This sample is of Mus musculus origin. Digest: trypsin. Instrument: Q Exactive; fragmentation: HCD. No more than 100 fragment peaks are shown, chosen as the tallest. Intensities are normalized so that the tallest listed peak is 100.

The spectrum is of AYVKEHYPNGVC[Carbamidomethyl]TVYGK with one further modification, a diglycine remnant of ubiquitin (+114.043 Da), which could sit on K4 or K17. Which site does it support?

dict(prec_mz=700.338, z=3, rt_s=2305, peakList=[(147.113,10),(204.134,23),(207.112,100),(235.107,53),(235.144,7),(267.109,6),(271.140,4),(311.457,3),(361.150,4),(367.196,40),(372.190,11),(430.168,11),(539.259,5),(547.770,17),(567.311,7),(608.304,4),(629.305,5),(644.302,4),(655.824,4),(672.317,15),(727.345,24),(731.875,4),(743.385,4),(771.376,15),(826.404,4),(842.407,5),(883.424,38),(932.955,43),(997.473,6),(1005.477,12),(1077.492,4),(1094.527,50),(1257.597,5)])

What is seen for y3 at 367.196, y6 at 727.345 and y10 at 1094.527 fits K4 and does not fit K17. The modified residue is K4: AYVK[GG]EHYPNGVC[Carbamidomethyl]TVYGK.

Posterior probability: 0.99
Ion assignments:
147.113  y1 +K
204.134  y2 +G
367.196  y3 +Y
567.311  y5 +TV
727.345  y6 +C[Carbamidomethyl]
826.404  y7 +V
883.424  y8 +G
997.473  y9 +N
1094.527  y10 +P
547.770  y10^2+
1257.597  y11 +Y
629.305  y11^2+
932.955  y15^2+
235.107  b2 +AY
842.407  b6
1005.477  b7 +Y
1077.492  y10-NH3
539.259  y10-NH3^2+
207.112  a2
267.109  EH internal
271.140  NGV internal
372.190  K[GG]E internal
430.168  EHY internal